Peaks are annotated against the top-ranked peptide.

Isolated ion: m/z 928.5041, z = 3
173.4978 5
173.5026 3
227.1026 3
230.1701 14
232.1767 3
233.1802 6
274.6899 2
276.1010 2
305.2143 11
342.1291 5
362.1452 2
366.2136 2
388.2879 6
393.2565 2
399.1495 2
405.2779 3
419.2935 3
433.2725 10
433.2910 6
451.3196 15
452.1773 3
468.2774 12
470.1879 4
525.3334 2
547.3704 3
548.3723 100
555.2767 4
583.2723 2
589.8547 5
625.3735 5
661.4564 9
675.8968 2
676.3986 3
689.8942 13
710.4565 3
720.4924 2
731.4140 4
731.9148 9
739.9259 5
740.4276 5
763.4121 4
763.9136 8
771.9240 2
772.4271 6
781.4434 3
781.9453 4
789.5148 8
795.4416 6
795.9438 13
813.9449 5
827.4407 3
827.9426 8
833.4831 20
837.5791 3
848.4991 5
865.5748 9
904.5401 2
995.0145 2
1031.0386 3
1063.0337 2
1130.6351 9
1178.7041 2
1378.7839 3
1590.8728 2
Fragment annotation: internal PE (227.1026); y2++ (274.6899); internal M(ox)Q (276.1010); intact tag (305.2143); internal PED (342.1291); internal PEDG (399.1495); a1 (405.2779); b1 (433.2725); b2++ (433.2910); y1 (451.3196); internal QPED (470.1879); b4++ (525.3334); y2 (548.3723); internal PEDGAL (583.2723); b5++ (589.8547); b6++ (625.3735); y3 (661.4564); b7++ (689.8942); b8++ (763.4121); y5 (789.5148); b9++ (827.4407); a2 (837.5791); b2 (865.5748); y6 (904.5401); y8 (1130.6351); b5 (1178.7041); b7 (1378.7839)
Match: (tmtpro)-QK(tmtpro)PSEAEM(ox)QPEDGALPK(tmtpro)
Confidence in the match: 99%
Mods: a TMTpro tag on the N-terminus, a TMTpro tag on K2, oxidation on M8 and a TMTpro tag on K17; Precursor mass error: -3.2 ppm; Matched intensity: 56%; Cleavages seen: 13 of 16; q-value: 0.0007; Protein match: A-kinase anchor protein 5 (Akap5, P24587); Position in protein: 96-112; Measured neutral mass: 2782.490 Da

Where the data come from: Species: Rattus norvegicus. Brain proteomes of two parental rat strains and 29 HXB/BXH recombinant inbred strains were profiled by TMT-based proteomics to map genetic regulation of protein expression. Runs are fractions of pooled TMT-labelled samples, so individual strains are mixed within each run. Experimental condition: material: whole brain. Digested with trypsin. For these measurements the instrument was Orbitrap Fusion and fragmentation was done by HCD.